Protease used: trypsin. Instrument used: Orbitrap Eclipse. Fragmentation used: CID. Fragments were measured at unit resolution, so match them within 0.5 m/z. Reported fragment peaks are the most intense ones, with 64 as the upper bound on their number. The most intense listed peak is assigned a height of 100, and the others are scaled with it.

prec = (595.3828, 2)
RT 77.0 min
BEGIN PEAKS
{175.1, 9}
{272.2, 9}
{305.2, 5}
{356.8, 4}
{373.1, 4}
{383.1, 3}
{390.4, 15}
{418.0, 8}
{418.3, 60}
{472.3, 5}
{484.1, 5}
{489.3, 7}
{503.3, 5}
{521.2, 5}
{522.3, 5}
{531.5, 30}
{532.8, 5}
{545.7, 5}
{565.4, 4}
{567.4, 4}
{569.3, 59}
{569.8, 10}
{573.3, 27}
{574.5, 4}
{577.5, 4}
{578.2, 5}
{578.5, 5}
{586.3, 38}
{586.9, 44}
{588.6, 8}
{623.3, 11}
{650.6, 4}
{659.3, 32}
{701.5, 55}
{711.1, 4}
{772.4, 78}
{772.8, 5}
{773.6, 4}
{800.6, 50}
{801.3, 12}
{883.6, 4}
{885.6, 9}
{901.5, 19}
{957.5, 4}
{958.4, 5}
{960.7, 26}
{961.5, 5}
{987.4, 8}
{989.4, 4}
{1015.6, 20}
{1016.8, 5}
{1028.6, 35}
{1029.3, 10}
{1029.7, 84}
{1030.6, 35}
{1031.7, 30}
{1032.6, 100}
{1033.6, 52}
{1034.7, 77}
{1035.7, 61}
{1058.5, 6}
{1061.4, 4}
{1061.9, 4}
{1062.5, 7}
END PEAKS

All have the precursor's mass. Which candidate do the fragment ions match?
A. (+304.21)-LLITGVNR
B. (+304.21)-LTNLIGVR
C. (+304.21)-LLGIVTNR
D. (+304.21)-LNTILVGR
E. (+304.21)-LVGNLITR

Chosen: C ((+304.21)-LLGIVTNR). Matched b and y ions per candidate: 7 for A, 4 for B, 12 for C, 6 for D and 6 for E.

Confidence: 0.99
Ion assignments:
175.1 y(1)
272.2 y(2)-NH3
390.4 a(1) or y(3)
418.3 b(1)
472.3 y(4)-NH3
489.3 y(4)
503.3 a(2)
531.5 b(2)
586.3 precursor-H2O++
588.6 b(3)
659.3 y(6)
701.5 b(4)
772.4 y(7)
800.6 b(5)
883.6 b(6)-H2O
901.5 b(6)
1015.6 b(7)
1016.8 b(7) isotope